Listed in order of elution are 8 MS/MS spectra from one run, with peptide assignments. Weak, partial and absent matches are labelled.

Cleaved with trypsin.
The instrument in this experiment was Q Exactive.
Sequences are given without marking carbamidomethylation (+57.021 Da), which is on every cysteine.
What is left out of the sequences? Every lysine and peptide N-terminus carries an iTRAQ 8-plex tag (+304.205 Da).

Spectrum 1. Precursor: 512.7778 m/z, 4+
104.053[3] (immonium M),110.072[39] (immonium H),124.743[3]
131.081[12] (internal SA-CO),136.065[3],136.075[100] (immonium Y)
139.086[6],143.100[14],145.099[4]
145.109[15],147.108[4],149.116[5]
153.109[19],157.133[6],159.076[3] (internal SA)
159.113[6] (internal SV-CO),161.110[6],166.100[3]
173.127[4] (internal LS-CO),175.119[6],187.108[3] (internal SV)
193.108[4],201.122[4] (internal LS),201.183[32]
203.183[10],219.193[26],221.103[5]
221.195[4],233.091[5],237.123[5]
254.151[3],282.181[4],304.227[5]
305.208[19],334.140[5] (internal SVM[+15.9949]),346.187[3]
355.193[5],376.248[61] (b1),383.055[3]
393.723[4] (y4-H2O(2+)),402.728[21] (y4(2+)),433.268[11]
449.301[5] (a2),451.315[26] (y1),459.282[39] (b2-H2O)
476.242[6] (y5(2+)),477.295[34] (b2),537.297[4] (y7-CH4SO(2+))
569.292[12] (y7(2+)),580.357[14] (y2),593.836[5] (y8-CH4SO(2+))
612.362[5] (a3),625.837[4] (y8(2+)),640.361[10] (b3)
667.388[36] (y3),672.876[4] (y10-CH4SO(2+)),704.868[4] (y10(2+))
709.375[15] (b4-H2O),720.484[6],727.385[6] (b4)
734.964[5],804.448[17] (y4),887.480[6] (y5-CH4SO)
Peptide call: ATYSALSVM[+15.9949]HSEK (confident)
Chemical formula: C75[13C]14H146N22[15N]2O28S; Backbone bonds with an ion: 11 of 12

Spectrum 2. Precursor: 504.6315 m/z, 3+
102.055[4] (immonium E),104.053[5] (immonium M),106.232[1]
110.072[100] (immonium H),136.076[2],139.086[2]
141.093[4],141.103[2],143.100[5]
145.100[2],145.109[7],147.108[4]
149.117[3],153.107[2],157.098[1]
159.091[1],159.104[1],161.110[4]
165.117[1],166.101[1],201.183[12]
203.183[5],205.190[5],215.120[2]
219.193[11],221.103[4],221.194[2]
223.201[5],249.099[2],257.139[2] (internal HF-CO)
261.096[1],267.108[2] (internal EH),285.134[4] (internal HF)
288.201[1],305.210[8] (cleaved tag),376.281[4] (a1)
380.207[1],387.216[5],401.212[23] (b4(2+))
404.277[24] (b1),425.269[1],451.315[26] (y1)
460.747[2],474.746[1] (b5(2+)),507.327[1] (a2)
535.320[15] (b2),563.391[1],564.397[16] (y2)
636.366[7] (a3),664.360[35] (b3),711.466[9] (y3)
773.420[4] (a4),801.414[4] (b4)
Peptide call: VMEHFIK (confident)
Chemical formula: C56[13C]14H114N16[15N]2O16S; Backbone bonds with an ion: 6 of 6

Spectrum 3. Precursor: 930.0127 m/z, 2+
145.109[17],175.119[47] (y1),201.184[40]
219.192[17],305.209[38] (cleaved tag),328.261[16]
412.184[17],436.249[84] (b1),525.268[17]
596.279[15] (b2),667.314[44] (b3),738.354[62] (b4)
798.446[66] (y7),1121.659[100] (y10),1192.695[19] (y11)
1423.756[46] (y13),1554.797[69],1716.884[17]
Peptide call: MCAAPIIPNAEIVR (fairly confident)
Chemical formula: C74[13C]7H139N22[15N]O22S2; Backbone bonds with an ion: 6 of 13

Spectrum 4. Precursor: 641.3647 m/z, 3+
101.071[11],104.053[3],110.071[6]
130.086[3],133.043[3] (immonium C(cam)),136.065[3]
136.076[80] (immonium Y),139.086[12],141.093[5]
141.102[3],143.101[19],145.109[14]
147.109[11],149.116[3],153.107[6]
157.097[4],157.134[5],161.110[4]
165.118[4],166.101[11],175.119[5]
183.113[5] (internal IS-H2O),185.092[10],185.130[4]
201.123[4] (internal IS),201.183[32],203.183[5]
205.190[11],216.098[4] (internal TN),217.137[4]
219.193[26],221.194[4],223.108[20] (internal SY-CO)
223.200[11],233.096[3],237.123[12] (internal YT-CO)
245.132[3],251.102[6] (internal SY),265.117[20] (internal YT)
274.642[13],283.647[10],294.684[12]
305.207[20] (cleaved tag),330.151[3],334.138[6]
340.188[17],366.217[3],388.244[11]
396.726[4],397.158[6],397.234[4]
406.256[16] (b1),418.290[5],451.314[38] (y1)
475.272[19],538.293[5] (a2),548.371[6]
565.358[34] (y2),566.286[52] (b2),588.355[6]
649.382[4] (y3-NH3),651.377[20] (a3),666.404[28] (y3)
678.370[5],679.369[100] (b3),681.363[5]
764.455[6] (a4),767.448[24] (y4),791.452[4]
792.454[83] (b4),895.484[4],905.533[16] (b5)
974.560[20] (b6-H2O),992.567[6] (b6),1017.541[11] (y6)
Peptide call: TCLLISYTTNK (confident)
Chemical formula: C71[13C]14H144N20[15N]2O25S; Backbone bonds with an ion: 10 of 10

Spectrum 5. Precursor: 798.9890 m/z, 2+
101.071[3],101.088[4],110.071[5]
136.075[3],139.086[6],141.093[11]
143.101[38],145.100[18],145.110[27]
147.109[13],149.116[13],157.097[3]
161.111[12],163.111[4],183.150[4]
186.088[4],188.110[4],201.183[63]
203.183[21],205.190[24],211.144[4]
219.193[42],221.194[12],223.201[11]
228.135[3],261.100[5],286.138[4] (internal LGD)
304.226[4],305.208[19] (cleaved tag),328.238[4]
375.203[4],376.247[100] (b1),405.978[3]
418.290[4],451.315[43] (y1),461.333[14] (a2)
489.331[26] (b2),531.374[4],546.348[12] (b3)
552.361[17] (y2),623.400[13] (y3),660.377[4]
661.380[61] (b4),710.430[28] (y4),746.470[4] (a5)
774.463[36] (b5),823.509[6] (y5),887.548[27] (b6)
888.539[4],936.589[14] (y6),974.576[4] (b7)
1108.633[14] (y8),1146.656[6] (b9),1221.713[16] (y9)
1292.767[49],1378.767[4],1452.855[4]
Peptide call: ALGDLISATK (confident)
Chemical formula: C57[13C]14H125N17[15N]2O21; Backbone bonds with an ion: 9 of 9

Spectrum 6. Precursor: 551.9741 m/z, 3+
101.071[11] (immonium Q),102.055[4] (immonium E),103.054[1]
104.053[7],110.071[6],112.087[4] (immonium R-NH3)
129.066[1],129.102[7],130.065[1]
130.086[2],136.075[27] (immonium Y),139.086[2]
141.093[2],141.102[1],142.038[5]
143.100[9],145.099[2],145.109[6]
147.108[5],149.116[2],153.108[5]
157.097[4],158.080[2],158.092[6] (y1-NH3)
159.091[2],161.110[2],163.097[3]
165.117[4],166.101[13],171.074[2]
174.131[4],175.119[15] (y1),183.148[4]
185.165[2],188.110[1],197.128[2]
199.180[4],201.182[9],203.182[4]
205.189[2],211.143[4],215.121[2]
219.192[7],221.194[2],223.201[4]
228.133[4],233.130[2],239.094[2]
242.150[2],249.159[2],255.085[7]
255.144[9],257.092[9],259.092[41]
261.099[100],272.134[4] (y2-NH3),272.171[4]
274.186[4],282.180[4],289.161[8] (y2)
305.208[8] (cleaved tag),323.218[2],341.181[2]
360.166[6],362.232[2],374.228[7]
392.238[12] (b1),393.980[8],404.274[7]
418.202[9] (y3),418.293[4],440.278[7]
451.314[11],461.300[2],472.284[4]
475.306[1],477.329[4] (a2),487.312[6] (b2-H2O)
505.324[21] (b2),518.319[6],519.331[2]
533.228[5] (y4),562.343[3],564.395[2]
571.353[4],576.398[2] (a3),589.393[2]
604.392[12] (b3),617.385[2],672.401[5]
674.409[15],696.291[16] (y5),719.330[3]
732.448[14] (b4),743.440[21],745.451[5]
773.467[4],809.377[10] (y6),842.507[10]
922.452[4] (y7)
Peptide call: SIVQIIYDENR (tentative) or SLVQIIYDENR (tentative)
These differ only by I and L, which have the same mass.

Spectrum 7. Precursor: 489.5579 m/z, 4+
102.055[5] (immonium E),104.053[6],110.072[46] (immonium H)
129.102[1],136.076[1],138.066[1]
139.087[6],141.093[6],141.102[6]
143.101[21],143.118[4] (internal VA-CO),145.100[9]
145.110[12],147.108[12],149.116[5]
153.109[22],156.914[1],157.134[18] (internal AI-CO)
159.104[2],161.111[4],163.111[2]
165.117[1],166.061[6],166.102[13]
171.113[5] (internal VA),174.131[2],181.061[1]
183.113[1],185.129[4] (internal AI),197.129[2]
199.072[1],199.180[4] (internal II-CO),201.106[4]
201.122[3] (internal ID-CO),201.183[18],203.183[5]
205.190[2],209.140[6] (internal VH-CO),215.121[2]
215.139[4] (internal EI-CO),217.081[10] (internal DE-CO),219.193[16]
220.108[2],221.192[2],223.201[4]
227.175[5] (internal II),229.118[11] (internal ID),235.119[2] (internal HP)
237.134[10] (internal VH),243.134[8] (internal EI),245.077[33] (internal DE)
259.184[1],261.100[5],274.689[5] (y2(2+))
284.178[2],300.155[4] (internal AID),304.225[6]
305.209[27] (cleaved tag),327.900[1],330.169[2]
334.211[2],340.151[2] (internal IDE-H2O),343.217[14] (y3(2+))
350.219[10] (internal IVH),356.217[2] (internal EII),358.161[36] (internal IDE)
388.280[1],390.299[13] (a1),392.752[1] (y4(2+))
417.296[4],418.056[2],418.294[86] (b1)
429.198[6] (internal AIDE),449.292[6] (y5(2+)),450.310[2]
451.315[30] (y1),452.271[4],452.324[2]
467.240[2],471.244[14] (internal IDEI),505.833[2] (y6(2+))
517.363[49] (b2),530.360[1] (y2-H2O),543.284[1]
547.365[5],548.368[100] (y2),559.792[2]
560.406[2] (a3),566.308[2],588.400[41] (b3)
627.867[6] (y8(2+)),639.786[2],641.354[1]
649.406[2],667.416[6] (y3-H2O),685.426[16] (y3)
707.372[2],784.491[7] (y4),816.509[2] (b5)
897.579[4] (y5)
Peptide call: IVAIDEIIVHPK (confident)
Chemical formula: C77[13C]14H155N21[15N]2O23; Backbone bonds with an ion: 11 of 11

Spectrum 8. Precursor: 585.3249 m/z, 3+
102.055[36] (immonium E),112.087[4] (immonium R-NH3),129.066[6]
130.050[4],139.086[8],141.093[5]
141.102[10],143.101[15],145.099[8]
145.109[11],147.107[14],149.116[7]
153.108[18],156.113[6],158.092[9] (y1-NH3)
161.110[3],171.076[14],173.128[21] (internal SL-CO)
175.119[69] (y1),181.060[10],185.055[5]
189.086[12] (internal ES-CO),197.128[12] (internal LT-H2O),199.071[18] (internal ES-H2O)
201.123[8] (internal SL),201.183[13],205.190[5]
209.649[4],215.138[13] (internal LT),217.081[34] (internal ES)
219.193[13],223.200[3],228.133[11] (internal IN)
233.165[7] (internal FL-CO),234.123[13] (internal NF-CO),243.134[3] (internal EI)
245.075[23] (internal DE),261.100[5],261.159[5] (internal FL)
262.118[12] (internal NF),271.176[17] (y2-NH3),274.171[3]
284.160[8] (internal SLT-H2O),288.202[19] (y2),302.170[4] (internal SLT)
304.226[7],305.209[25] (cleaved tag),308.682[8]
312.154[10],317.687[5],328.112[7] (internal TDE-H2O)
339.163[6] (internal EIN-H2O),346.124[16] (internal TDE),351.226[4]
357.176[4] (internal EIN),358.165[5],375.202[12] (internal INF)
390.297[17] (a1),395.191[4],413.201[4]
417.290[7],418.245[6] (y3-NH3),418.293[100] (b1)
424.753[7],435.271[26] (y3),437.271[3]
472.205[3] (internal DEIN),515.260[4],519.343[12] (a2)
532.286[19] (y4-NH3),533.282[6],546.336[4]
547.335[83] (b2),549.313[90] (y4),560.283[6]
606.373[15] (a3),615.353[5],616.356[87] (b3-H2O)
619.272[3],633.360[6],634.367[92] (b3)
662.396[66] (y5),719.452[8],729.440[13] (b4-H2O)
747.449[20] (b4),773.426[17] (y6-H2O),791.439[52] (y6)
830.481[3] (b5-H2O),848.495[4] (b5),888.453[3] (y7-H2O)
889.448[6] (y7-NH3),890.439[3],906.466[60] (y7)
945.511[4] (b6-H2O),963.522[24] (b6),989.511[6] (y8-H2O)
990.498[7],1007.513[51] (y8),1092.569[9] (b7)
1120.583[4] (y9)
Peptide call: LESLTDEINFLR (confident)
Chemical formula: C71[13C]7H128N19[15N]O25; Backbone bonds with an ion: 11 of 11